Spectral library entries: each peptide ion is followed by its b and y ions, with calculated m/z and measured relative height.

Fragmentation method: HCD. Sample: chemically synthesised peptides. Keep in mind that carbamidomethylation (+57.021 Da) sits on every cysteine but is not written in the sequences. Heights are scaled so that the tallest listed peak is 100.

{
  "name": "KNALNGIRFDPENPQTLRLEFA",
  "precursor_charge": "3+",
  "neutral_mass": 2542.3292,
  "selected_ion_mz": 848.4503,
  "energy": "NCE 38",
  "peakList": [[237.123,32,"y2"],[243.145,19,"b2"],[314.182,12,"b3"],[537.801,17,"y9^2+"],[565.309,44,"b10^2+"],[635.351,19,"y5"],[735.378,13,"b13^2+"],[748.435,32,"y6"],[849.483,66,"y7"],[977.541,43,"y8"],[1059.042,24,"y18^2+"],[1074.594,100,"y9"],[1115.584,28,"y19^2+"],[1129.611,38,"b10"],[1151.103,34,"y20^2+"],[1188.637,32,"y10"],[1208.124,47,"y21^2+"],[1414.733,67,"y12"]]
}

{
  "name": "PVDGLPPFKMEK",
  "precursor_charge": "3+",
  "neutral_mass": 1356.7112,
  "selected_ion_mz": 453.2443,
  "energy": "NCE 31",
  "peakList": [[147.113,22,"y1"],[197.128,27,"b2"],[312.155,25,"b3"],[369.177,40,"b4"],[390.210,10,"y6^2+"],[407.196,16,"y3"],[438.736,100,"y7^2+"],[482.261,45,"b5"],[523.789,3,"y9^2+"],[535.291,15,"y4"],[579.314,9,"b6"],[581.302,10,"y10^2+"],[630.836,10,"y11^2+"],[682.359,16,"y5"],[779.412,69,"y6"],[876.465,75,"y7"],[1046.570,2,"y9"]]
}

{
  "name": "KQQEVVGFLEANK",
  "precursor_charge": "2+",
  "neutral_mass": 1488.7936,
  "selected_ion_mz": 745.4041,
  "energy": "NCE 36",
  "peakList": [[147.113,47,"y1"],[257.161,38,"b2"],[261.156,100,"y2"],[332.193,76,"y3"],[385.214,24,"b7^2+"],[385.219,24,"b3"],[458.748,3,"b8^2+"],[461.235,54,"y4"],[514.262,21,"b4"],[574.320,44,"y5"],[613.330,30,"b5"],[617.327,11,"y11^2+"],[672.351,14,"b12^2+"],[712.399,27,"b6"],[721.388,14,"y6"],[769.420,36,"b7"],[778.409,83,"y7"],[877.478,65,"y8"],[916.489,59,"b8"],[976.546,28,"y9"],[1029.573,15,"b9"],[1105.589,25,"y10"],[1158.615,9,"b10"],[1229.652,3,"b11"],[1233.647,23,"y11"],[1361.706,4,"y12"]]
}

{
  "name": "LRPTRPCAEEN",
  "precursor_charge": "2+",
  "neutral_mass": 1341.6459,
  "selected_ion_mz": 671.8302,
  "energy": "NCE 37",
  "peakList": [[133.061,21,"y1"],[270.192,43,"b2"],[312.701,6,"b5^2+"],[537.238,6,"y9^2+"],[541.282,28,"b9^2+"],[605.803,27,"b10^2+"],[624.394,9,"b5"],[719.266,7,"y6"],[721.447,5,"b6"],[875.368,7,"y7"],[1073.468,100,"y9"]]
}

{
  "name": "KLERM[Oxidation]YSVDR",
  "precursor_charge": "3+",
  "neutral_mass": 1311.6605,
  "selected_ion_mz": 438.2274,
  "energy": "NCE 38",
  "peakList": [[175.119,100,"y1"],[242.186,1,"b2"],[290.146,11,"y2"],[389.214,17,"y3"],[471.727,4,"y7^2+"],[476.246,30,"y4"],[536.248,12,"y8^2+"],[592.790,20,"y9^2+"],[639.310,23,"y5"]]
}

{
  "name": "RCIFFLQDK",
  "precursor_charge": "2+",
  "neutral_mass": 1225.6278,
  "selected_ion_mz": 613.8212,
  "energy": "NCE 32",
  "peakList": [[147.113,42,"y1"],[262.140,75,"y2"],[289.149,6,"b4^2+"],[317.139,4,"b2"],[362.684,6,"b5^2+"],[390.198,18,"y3"],[419.226,3,"b6^2+"],[430.223,13,"b3"],[483.255,1,"b7^2+"],[503.282,16,"y4"],[540.768,1,"b8^2+"],[577.292,48,"b4"],[650.351,9,"y5"],[724.360,100,"b5"],[797.419,6,"y6"],[837.444,93,"b6"],[910.503,2,"y7"],[965.503,54,"b7"],[1070.534,4,"y8"],[1080.530,51,"b8"]]
}

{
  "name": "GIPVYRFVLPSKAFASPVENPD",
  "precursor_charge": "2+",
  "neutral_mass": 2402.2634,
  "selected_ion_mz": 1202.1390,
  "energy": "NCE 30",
  "peakList": [[231.098,46,"y2"],[268.166,3,"b3"],[345.140,14,"y3"],[670.304,45,"y6"],[686.398,11,"b6"],[714.922,5,"b13^2+"],[757.336,16,"y7"],[788.456,4,"b14^2+"],[833.467,5,"b7"],[867.490,5,"b16^2+"],[932.535,27,"b8"],[965.551,8,"b18^2+"],[1030.072,10,"b19^2+"],[1045.619,100,"b9"],[1087.094,42,"b20^2+"],[1117.086,10,"y20^2+"],[1229.704,6,"b11"],[1357.799,11,"b12"],[1358.659,21,"y13"],[1428.836,9,"b13"],[1575.905,6,"b14"],[1646.942,10,"b15"],[1733.974,10,"b16"]]
}

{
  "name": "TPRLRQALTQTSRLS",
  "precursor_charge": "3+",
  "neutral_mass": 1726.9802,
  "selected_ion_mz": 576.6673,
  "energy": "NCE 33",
  "peakList": [[106.050,37,"y1"],[199.108,10,"b2"],[219.134,18,"y2"],[312.701,29,"b5^2+"],[346.190,7,"y6^2+"],[376.730,20,"b6^2+"],[462.267,29,"y4"],[519.314,13,"b9^2+"],[563.315,88,"y5"],[583.344,24,"b10^2+"],[630.855,9,"y11^2+"],[633.867,23,"b11^2+"],[677.383,18,"b12^2+"],[687.397,36,"y12^2+"],[691.373,59,"y6"],[792.421,100,"y7"],[905.505,20,"y8"],[1104.601,11,"y10"]]
}

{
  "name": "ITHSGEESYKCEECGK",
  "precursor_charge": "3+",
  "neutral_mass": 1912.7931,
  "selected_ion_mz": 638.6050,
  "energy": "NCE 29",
  "peakList": [[147.113,9,"y1"],[204.134,14,"y2"],[215.139,17,"b2"],[352.198,14,"b3"],[364.165,18,"y3"],[391.644,6,"y6^2+"],[439.230,4,"b4"],[455.691,11,"y7^2+"],[493.208,12,"y4"],[537.223,7,"y8^2+"],[566.767,3,"b10^2+"],[580.739,12,"y9^2+"],[622.250,9,"y5"],[625.294,4,"b6"],[645.260,14,"y10^2+"],[711.304,4,"b12^2+"],[738.292,34,"y12^2+"],[754.337,6,"b7"],[781.809,100,"y13^2+"],[850.338,78,"y14^2+"],[900.862,20,"y15^2+"],[910.376,14,"y7"],[1004.432,8,"b9"],[1073.439,4,"y8"],[1160.471,4,"y9"],[1562.610,3,"y13"]]
}